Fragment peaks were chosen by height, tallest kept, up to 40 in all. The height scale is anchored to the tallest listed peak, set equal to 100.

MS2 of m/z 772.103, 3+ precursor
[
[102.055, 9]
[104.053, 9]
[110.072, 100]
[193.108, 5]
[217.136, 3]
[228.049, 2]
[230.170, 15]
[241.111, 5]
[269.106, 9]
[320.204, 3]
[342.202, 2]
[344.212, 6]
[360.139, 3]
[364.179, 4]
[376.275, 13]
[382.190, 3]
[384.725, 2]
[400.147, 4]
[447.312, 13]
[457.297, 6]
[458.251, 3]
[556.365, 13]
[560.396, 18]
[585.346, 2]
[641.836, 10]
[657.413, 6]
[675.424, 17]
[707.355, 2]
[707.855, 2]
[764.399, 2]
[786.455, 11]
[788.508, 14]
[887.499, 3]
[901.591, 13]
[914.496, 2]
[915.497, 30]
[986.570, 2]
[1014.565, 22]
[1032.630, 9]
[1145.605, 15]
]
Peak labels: E immonium (102.055), M immonium (104.053), H immonium (110.072), whole tag (230.170), int. MH-CO (241.111), int. MH (269.106), int. LLD (342.202), b1+ (344.212), int. TEE (360.139), y1+ (376.275), int. HML (382.190), int. MHM (400.147), y2+ (447.312), b2+ (457.297), b3+ (556.365), y3+ (560.396), y8++ (585.346), b9++ (641.836), b4+ (657.413), y4+ (675.424), b10++ (707.355), b10++ M+1 (707.855), b5+ (786.455), y5+ (788.508), a6+ (887.499), y6+ (901.591), b6+ (915.497), a7+ (986.570), b7+ (1014.565), y7+ (1032.630), b8+ (1145.605)
Ranked matches:
- [TMT6plex]-NLVTEEVMHMLLDLAK[TMT6plex]	0.99
PTMs: a TMT 6/10/11-plex tag on the N-terminus and a TMT 6/10/11-plex tag on K16
Theoretical neutral mass: 2313.2842 Da
Cleavages seen: 15 of 15
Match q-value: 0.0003
Species: Oryctolagus cuniculus
Order not shown by the fragments: none

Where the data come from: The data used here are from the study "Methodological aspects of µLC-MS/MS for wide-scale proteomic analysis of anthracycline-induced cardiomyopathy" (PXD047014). Species sampled: Oryctolagus cuniculus. Sample conditions: strain: New Zealand White; material: left ventricular myocardium; tmt channels: daunorubicin-treated and saline control, 3 animals each. Enzyme used for proteolysis: trypsin. Peptides were fragmented with HCD and the spectra were recorded on Q Exactive.